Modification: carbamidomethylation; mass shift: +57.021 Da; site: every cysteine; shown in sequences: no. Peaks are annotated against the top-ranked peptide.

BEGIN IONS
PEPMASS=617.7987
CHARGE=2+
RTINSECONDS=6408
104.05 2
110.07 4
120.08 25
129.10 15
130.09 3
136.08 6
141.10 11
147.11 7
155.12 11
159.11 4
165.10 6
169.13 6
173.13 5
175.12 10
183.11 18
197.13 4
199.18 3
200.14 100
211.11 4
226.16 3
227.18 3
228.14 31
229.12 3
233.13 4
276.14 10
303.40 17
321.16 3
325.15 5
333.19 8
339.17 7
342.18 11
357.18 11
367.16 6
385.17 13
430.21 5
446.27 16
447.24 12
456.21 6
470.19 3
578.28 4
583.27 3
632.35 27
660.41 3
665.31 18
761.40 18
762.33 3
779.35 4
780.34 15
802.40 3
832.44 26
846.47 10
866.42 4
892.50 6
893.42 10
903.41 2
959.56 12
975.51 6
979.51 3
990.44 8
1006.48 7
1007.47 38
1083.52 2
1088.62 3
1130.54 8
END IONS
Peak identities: y1+ +K at 147.11, y2+ +W at 333.19, y3+ +N at 447.24, y4+ +M at 578.28, y5+ +S at 665.31, y6+ +N[+0.9840] at 780.34, y7+ +L at 893.42, y8+ +N at 1007.47, b2+ +NI at 228.14, b3+ +N at 342.18, y1-H2O+ at 129.10, y1-NH3+ at 130.09, y3-NH3+ at 430.21, y6-H2O+ at 762.33, y8-NH3+ at 990.44, b2-NH3+ at 211.11, b3-NH3+ at 325.15, a2+ at 200.14, LN[+0.9840] internal at 229.12, immonium M at 104.05
Possible peptides:
1. NINLN[+0.9840]SMNWK - 99%
Molecular formula: C53H83N15O17S; Bond coverage: 8 of 9; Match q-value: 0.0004; Protein: ATP synthase protein 8 (mt:ATPase8, P84345); Protein positions: 43-52; Taxon: Drosophila melanogaster; Neutral mass: 1233.583 Da; Order taken from the database: N1-I2

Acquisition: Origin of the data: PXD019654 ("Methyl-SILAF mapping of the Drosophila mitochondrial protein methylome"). The sample was taken from Drosophila melanogaster. The sample was digested using trypsin. The data were collected using HCD fragmentation.